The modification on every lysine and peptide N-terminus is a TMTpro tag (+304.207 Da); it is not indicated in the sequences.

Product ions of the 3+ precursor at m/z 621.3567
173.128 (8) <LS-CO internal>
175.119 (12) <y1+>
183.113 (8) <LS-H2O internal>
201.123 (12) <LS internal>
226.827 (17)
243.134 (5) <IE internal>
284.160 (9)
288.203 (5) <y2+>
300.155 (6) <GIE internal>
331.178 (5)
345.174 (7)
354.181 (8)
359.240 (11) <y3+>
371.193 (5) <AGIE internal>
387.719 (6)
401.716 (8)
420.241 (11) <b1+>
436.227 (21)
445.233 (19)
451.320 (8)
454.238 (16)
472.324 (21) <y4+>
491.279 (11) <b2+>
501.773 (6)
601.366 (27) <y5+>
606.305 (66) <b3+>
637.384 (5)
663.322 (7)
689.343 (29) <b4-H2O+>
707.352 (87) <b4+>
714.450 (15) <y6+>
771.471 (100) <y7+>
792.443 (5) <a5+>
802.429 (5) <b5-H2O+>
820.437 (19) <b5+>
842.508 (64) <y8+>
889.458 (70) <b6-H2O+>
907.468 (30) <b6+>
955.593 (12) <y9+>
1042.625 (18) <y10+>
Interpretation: DADTLSLAGIELAIR
Conf.: high
PTMs: only the fixed ones | Share of listed intensity explained: 82% | Bonds covered: 14 of 14 | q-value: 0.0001 | Species: Bdellovibrio bacteriovorus | Order taken from the database: none

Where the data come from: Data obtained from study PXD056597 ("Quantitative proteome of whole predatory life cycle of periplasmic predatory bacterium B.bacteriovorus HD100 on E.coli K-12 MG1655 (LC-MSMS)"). Material from Bdellovibrio bacteriovorus HD100 was analysed. Sample conditions: strain: HD100 and K-12 MG1655; material: cell pellet; genotype: wild type; medium: Ca/HEPES buffer. Digested with trypsin. Data were collected on Orbitrap Fusion Lumos.